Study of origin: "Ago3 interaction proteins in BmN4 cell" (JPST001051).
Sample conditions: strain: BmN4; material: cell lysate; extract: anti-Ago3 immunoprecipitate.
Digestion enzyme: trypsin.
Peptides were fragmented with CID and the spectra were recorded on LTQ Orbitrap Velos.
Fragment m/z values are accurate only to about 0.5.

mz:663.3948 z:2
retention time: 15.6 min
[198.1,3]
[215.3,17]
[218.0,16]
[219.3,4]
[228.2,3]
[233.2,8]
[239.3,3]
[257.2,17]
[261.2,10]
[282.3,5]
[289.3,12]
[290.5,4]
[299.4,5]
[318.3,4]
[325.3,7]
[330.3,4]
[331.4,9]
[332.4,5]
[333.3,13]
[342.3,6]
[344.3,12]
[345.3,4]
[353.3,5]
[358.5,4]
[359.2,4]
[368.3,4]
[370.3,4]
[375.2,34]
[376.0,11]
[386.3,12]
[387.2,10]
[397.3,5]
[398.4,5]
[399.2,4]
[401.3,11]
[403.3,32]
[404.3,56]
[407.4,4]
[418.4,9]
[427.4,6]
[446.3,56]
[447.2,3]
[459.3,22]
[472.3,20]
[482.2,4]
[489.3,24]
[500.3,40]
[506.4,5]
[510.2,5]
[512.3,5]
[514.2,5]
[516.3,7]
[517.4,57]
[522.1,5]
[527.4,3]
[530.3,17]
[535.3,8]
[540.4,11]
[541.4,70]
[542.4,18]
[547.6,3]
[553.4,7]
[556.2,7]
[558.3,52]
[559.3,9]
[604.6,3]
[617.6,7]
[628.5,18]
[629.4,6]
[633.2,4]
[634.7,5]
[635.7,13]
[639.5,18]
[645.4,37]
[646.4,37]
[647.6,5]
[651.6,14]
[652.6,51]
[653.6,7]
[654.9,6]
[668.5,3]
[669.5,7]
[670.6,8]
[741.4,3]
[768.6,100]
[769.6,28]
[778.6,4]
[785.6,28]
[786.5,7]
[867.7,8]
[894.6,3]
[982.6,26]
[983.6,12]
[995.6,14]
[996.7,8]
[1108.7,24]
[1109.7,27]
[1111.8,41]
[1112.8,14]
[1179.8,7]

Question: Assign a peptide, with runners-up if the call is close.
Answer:
1) TLEDVVQPIIAK (high)

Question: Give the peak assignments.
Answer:
m/z 215.3: b2
m/z 344.3: b3
m/z 427.4: y4-NH3
m/z 459.3: b4
m/z 530.3: a5
m/z 540.4: b5-H2O
m/z 541.4: y5
m/z 542.4: y5 isotope
m/z 558.3: b5
m/z 559.3: b5 isotope
m/z 639.5: b6-H2O
m/z 669.5: y6
m/z 768.6: y7
m/z 769.6: y7 isotope
m/z 785.6: b7
m/z 786.5: b7 isotope
m/z 867.7: y8
m/z 982.6: y9
m/z 983.6: y9 isotope
m/z 995.6: b9
m/z 996.7: b9 isotope
m/z 1108.7: b10
m/z 1111.8: y10
m/z 1112.8: y10 isotope
m/z 1179.8: b11

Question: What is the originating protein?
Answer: Delta-aminolevulinic acid dehydratase (692373, A0A8R2G9E3), residues 926 to 937 (shared; other genes: 2).

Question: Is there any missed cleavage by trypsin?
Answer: None present.

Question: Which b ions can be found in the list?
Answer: b2, b3, b4, b5, b7, b9, b10 and b11.